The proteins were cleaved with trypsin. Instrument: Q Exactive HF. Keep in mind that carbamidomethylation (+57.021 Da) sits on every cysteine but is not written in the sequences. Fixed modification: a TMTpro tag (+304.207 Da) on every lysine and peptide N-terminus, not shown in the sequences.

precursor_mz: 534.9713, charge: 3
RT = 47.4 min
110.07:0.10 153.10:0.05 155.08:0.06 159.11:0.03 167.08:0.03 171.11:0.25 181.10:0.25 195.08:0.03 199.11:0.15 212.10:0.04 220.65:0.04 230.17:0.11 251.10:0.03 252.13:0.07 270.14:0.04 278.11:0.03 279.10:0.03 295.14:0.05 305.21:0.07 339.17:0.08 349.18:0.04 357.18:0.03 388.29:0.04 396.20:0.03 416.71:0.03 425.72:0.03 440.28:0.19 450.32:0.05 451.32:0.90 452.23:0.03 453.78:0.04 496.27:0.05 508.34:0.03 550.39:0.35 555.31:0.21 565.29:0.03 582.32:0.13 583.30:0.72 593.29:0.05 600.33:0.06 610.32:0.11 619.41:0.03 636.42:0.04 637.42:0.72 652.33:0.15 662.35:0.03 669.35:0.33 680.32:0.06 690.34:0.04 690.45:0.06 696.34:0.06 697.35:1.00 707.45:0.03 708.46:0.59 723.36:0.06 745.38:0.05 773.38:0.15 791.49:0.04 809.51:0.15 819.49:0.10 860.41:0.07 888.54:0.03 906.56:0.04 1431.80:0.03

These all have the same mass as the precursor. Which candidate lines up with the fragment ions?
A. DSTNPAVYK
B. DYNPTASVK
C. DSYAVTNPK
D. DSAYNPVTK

B; DYNPTASVK.

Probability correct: 0.99
Fragment annotation: 171.11 (int PT-CO); 181.10 (int PT-H2O); 199.11 (int PT); 212.10 (int NP); 252.13 (int PTA-H2O); 270.14 (int PTA); 278.11 (int YN); 305.21 (cleaved tag); 357.18 (int PTAS); 451.32 (y1); 453.78 (y6++); 550.39 (y2); 555.31 (a2); 565.29 (b2-H2O); 583.30 (b2); 619.41 (y3-H2O); 637.42 (y3); 669.35 (a3); 680.32 (b3-NH3); 690.45 (y4-H2O); 697.35 (b3); 708.46 (y4); 791.49 (y5-H2O); 809.51 (y5); 888.54 (y6-H2O); 906.56 (y6)